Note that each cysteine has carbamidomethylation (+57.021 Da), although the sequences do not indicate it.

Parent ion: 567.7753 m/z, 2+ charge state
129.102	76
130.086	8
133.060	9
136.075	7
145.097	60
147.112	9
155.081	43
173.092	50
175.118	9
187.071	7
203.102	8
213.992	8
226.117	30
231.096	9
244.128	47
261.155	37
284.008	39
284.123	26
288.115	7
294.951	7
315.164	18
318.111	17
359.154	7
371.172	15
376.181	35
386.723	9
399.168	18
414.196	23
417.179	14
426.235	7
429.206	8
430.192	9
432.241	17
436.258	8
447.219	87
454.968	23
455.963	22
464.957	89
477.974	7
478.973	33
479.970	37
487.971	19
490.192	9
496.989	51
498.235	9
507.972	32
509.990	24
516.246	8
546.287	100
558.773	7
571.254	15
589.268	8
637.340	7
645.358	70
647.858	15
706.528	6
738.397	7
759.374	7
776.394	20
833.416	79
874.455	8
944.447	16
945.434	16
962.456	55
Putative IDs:
* ATEGMVVADKN: 0.99
PTMs: none
Formula: C46H79N13O18S
Monoisotopic mass: 1133.5387 Da
Share of listed intensity explained: 56%
Backbone bonds with an ion: 9 of 10
Precursor neutral mass: 1133.536 Da
Order taken from the database: A1-T2
Interpreted peaks:
- 133.060: y1+
- 261.155: y2+
- 376.181: y3+
- 447.219: y4+
- 546.287: y5+
- 645.358: y6+
- 776.394: y7+
- 833.416: y8+
- 962.456: y9+
- 173.092: b2+
- 359.154: b4+
- 490.192: b5+
- 589.268: b6+
- 759.374: b8+
- 244.128: y2-NH3+
- 429.206: y4-H2O+
- 430.192: y4-NH3+
- 944.447: y9-H2O+
- 945.434: y9-NH3+
- 155.081: b2-H2O+
- 284.123: b3-H2O+
- 571.254: b6-H2O+
- 145.097: a2+
- 558.773: precursor-H2O++
- 187.071: internal EG
- 203.102: internal TE-CO
- 231.096: internal TE
- 315.164: internal ADK
- 318.111: internal EGM
- 417.179: internal EGMV

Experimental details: The sample was prepared from Homo sapiens. Method used for fragmentation: HCD.